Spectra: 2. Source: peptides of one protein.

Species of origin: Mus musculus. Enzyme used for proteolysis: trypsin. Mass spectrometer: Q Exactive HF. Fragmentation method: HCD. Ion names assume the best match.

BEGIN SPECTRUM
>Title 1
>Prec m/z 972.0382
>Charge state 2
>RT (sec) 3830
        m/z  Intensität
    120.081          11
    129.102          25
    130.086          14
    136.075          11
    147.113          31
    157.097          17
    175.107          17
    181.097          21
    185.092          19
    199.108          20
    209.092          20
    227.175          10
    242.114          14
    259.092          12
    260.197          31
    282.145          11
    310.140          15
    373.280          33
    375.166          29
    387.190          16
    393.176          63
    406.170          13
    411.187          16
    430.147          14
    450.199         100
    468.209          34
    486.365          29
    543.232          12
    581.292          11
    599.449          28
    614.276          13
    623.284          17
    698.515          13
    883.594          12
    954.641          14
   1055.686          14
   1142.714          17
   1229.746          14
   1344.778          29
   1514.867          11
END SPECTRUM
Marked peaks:
468.209 → b5-H2O
373.280 → y3
260.197 → y2
147.113 → y1
1344.778 → y13
486.365 → y4
599.449 → y5
129.102 → y1-H2O
209.092 → b2-H2O
199.108 → a2
1142.714 → y11
411.187 → b4-H2O
387.190 → internal-TGLD
310.140 → b3-H2O
1055.686 → y10
130.086 → y1-NH3
1229.746 → y12
954.641 → y9
698.515 → y6
883.594 → y8
1514.867 → y15
581.292 → b6-H2O
227.175 → internal-LL
Candidate sequences: {"EPTTGLDSSTANAVLLLLK": "99%"}

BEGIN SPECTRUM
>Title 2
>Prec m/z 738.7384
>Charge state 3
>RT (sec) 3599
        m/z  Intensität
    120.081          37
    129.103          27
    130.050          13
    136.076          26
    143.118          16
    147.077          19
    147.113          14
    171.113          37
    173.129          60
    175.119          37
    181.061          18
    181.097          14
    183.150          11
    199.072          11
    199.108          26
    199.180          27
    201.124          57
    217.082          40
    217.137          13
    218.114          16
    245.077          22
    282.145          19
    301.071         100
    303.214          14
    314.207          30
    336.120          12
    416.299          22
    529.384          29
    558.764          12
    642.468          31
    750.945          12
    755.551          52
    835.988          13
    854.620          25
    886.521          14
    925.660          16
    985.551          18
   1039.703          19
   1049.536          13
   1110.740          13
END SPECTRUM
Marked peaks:
755.551 → y6
217.082 → a2
175.119 → y1
642.468 → y5
529.384 → y4
854.620 → y7
245.077 → b2
416.299 → y3
1039.703 → y9
925.660 → y8
886.521 → y17++
303.214 → y2
835.988 → y16++
1110.740 → y10
750.945 → y14++
Candidate sequences: {"DEPTTGLDSSTANAVLLLLKR": "99%"}

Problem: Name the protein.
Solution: Broad substrate specificity ATP-binding cassette transporter ABCG2 (Abcg2, Q7TMS5).

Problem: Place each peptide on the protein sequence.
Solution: DEPTTGLDSSTANAVLLLLKR (209-229), EPTTGLDSSTANAVLLLLK (210-228).

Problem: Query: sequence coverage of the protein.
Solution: Residue count: 21 covered of 657 total (3%).